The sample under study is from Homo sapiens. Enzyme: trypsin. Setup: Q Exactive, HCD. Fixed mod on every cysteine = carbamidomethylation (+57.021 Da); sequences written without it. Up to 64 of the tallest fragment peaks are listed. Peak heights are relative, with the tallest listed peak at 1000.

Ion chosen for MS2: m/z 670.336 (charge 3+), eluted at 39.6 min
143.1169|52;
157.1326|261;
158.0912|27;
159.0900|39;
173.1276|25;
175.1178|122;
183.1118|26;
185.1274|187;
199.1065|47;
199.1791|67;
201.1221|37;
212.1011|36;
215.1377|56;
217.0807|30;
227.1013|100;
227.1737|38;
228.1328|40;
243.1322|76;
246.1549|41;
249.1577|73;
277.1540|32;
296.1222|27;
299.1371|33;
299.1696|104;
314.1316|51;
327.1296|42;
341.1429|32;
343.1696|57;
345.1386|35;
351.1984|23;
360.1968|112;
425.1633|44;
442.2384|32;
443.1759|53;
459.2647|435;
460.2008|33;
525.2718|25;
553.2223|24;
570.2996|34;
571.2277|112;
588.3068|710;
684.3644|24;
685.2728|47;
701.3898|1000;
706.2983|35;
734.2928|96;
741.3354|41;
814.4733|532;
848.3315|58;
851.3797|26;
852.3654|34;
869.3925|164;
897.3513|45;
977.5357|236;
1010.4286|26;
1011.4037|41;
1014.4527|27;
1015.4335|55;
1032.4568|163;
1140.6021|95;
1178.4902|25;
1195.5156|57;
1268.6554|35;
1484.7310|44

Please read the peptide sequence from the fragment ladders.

Precursor record: m/z 670.336 | charge 3+ | neutral mass 2007.986 Da.

y series | from C-terminus | start H2O + H+ (19.018):
y1 175.1178: +156.1000 = R
y2 246.1549: +71.0371 = A
y3 360.1968: +114.0419 = N
y4 459.2647: +99.0679 = V
y5 588.3068: +129.0421 = E
y6 701.3898: +113.0830 = L/I
y7 814.4733: +113.0835 = L/I
y8 977.5357: +163.0624 = Y
y9 1140.6021: +163.0664 = Y
y10 1268.6554: +128.0533 = Q
y12 1484.7310: +216.0756 = maybe D + T, or E + S; order not shown
Difference between MH+ and the last y ion: 524.26 = a gap of unknown composition

b series, read from the N-terminus, beginning at a proton (1.007):
b2 185.1274: +184.1201 = maybe A + L/I; order not shown
b3 299.1696: +114.0422 = N
b ion 741.3354: +442.1658 = a gap of unknown composition
b ion 869.3925: +128.0571 = Q
b ion 1032.4568: +163.0643 = Y
b ion 1195.5156: +163.0588 = Y

Given the precursor mass, the b ion at 299.1696 and the y ion at 1484.7310 break bonds that are 226.10 apart: maybe E + P; order not shown

So far the sequence reads [184.1201]N[226.10][216.0756]QYYLLEVNAR, with masses in place of the unread parts. L stands for leucine or isoleucine, which have the same mass.

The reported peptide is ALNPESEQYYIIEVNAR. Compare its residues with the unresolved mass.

AL accounts for the 184.1201 gap (calc. 184.121).
PE accounts for the 226.10 gap (calc. 226.095).
SE accounts for the 216.0756 gap (calc. 216.075).
Calculated mass 2007.990 Da; observed 2007.986 Da.

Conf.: 99%
Assigned peaks: y6 = 701.39, y5 = 588.31, y7 = 814.47, y4 = 459.26, a2 = 157.13, y8 = 977.54, b2 = 185.13, b8 = 869.39, b9 = 1032.46, y1 = 175.12, y3 = 360.20, b3 = 299.17, internal PE = 227.10, internal PESEQY = 734.29, y9 = 1140.60, internal IE = 243.13, internal YI-CO = 249.16, internal II-CO = 199.18, b10 = 1195.52, y3-NH3 = 343.17, internal IE-CO = 215.14, b9-NH3 = 1015.43, internal PESE = 443.18, internal PES = 314.13, internal PE-CO = 199.11, y12 = 1484.73, internal YY = 327.13, b7 = 741.34, y2 = 246.15, internal LN = 228.13, internal II = 227.17, internal NP = 212.10, internal SEQ = 345.14, y10 = 1268.66, y5-H2O = 570.30, b8-NH3 = 852.37, internal YY-CO = 299.14, internal NPE = 341.14, internal YI = 277.15, y4-NH3 = 442.24, internal ES = 217.08, internal PES-H2O = 296.12, y1-NH3 = 158.09, b9-H2O = 1014.45, b8-H2O = 851.38, b10-NH3 = 1178.49, y6-NH3 = 684.36, y6 2+ = 351.20